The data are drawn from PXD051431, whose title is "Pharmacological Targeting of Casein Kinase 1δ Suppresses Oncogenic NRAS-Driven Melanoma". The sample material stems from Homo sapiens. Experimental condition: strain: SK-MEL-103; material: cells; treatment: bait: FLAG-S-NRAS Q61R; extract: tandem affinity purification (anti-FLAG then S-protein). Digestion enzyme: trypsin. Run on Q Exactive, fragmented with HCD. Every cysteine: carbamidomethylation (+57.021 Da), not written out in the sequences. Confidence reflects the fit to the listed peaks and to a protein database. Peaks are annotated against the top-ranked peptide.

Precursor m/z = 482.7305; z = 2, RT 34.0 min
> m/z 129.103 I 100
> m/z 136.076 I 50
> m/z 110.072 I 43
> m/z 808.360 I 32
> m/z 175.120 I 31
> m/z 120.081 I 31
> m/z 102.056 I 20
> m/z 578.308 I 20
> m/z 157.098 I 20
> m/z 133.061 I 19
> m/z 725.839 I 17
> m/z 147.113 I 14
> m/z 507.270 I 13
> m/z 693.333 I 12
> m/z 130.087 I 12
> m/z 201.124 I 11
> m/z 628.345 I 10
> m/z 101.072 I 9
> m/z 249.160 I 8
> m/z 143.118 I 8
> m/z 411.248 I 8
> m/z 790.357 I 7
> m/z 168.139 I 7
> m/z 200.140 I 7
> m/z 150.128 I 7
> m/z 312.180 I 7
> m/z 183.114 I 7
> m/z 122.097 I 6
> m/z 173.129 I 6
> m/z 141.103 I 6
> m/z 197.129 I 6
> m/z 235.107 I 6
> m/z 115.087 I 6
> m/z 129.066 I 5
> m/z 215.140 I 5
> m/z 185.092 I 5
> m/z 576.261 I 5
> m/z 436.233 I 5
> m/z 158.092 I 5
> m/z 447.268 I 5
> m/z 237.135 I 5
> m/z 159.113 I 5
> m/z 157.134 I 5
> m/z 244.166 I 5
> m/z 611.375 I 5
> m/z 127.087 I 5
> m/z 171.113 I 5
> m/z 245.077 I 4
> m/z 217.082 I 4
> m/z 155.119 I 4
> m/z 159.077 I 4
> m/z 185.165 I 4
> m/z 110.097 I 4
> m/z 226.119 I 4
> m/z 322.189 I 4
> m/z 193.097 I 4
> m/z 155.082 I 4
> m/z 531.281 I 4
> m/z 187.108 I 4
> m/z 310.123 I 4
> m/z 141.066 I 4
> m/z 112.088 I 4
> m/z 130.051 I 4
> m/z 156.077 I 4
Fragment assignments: 175.120 = y1, 322.189 = y2, 436.233 = y3, 507.270 = y4, 578.308 = y5, 693.333 = y6, 808.360 = y7, 157.098 = b2, 158.092 = y1-17, 790.357 = y7-18, 129.103 = a2, 112.088 = imm R-17, 120.081 = imm F
Rank 1: GVDDAANFR, firm, 99%
Modifications: none; Formula: C40H61N13O15; Calculated monoisotopic mass: 963.4410 Da; Precursor mass error: +5.6 ppm; Explained intensity: 40%; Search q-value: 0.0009; Organism: Homo sapiens; Neutral mass: 963.446 Da